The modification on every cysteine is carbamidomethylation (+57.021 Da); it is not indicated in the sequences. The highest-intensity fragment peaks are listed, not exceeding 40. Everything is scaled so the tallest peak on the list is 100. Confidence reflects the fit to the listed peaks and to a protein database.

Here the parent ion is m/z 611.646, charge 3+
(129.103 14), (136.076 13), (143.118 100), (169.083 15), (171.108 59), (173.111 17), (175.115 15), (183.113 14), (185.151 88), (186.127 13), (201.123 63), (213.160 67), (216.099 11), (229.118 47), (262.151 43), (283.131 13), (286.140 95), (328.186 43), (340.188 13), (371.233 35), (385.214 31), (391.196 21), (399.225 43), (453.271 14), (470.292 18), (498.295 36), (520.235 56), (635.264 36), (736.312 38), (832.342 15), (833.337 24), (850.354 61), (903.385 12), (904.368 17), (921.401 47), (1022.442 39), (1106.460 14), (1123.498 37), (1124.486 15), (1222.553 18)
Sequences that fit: {"GLDIVIVTTANTDEESR": 0.99}
Modified residues: none | Chemical formula: C76H129N21O31 | Intensity explained: 73% | Bonds covered: 13 of 16 | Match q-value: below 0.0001 | Taxon: Streptococcus pneumoniae | Neutral mass: 1831.916 Da
Ions assigned:
(129.103 14) unassigned, (136.076 13) unassigned, (143.118 100) a2, (169.083 15) unassigned, (171.108 59) unassigned, (173.111 17) unassigned, (175.115 15) unassigned, (183.113 14) int(VT-H2O), (185.151 88) unassigned, (186.127 13) unassigned, (201.123 63) int(VT), (213.160 67) int(IV), (216.099 11) int(NT), (229.118 47) int(LD), (262.151 43) y2, (283.131 13) unassigned, (286.140 95) b3, (328.186 43) int(DIV), (340.188 13) unassigned, (371.233 35) unassigned, (385.214 31) unassigned, (391.196 21) y3, (399.225 43) b4, (453.271 14) unassigned, (470.292 18) unassigned, (498.295 36) b5, (520.235 56) y4, (635.264 36) y5, (736.312 38) y6, (832.342 15) y7-H2O, (833.337 24) y7-NH3, (850.354 61) y7, (903.385 12) y8-H2O, (904.368 17) y8-NH3, (921.401 47) y8, (1022.442 39) y9, (1106.460 14) y10-NH3, (1123.498 37) y10, (1124.486 15) unassigned, (1222.553 18) y11

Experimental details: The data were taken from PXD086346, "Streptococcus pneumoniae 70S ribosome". The biological source of the sample is Streptococcus pneumoniae TIGR4. The sample: strain: TIGR4; material: purified 70S ribosome; genotype: wild type; extract: in-gel trypsin digest, three gel slices. The enzyme used for digestion was trypsin. Analysis was carried out on Q Exactive HF.